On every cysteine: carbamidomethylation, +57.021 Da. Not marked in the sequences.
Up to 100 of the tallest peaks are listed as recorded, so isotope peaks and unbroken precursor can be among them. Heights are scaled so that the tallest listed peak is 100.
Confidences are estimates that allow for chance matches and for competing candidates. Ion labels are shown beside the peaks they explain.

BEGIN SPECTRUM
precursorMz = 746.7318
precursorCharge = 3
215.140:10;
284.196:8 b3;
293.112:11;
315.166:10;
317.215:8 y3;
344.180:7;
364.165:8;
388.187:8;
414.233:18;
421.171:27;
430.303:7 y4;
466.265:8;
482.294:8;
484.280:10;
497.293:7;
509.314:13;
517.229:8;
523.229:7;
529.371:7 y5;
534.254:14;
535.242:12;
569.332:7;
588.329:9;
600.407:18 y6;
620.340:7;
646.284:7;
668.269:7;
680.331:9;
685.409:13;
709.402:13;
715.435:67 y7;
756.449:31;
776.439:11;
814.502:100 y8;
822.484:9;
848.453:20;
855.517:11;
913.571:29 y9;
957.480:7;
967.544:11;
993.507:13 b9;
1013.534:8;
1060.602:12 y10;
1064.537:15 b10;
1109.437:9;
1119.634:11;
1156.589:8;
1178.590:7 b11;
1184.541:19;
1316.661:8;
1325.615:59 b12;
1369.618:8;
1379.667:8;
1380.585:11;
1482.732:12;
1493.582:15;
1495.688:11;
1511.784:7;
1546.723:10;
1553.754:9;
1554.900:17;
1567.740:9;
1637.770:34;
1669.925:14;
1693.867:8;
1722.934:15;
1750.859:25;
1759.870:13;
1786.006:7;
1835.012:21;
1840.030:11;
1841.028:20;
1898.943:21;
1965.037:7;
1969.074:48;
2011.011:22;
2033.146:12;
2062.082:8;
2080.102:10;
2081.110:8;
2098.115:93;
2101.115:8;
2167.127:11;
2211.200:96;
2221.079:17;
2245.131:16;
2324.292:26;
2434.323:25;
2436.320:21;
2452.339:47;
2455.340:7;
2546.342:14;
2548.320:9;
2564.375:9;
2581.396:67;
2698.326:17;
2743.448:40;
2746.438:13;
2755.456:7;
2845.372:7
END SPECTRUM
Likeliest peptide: IIGINGDYFANM[Oxidation]VVDAVLAVK
ID confidence: 99%
Mods: oxidation on M12
Elemental formula: C102H164N24O30S
Precursor error: -1.3 ppm
Taxon: Mus musculus
Precursor neutral mass: 2237.174 Da
Stretches of unproven order: I1-G3, I4-F9, A19-K21

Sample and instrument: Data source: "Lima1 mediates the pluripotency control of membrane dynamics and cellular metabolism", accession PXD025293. Sample from Mus musculus. Sample conditions: treatment: proximity-dependent biotinylation of Lima1 interactors; extract: anti-biotin antibody enrichment of biotinylated peptides. The protease here was trypsin. The instrument used was timsTOF Pro. The software merged each recognised isotope cluster into one peak at charge 1.